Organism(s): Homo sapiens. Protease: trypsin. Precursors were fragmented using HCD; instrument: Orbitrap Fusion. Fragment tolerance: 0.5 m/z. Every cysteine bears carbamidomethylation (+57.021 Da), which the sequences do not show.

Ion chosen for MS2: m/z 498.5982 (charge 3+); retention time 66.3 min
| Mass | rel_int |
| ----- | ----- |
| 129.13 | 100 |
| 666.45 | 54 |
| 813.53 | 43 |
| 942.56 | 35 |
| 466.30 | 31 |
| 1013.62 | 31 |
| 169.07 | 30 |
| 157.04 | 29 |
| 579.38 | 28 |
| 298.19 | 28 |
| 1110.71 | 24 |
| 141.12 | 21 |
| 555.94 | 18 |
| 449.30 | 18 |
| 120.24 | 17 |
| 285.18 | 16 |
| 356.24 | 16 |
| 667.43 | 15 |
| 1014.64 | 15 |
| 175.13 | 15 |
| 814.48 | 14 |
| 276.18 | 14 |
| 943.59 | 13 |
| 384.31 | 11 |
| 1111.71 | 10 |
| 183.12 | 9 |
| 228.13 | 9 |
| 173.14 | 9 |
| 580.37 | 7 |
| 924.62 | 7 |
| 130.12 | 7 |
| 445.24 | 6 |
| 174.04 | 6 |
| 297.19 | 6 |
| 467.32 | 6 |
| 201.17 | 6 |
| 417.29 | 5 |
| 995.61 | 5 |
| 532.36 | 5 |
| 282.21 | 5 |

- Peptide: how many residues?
  The peptide has 14 residues.

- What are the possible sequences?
  #1 GVAGVPAEFSIW[Trp->Kynurenin]TR, probability 90%

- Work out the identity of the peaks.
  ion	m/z
y1 +R	175.13
y2 +T	276.18
y3 +W[Trp->Kynurenin]	466.30
y4 +I	579.38
y5 +S	666.45
y6 +F	813.53
y7 +E	942.56
y8 +A	1013.62
y9 +P	1110.71
y9^2	555.94
b3 +GVA	228.13
b4 +G	285.18
b5 +V	384.31
y7-H2O	924.62
y8-H2O	995.61
a2	129.13
a5	356.24
b2 or y1-H2O	157.04
y3-NH3 or b10-H2O^2	449.30
F immonium	120.24
y3 iso1	467.32
y4 iso1	580.37
y5 iso1	667.43
y6 iso1	814.48
y7 iso1	943.59
y8 iso1	1014.64
y9 iso1	1111.71

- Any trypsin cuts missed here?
  None were missed.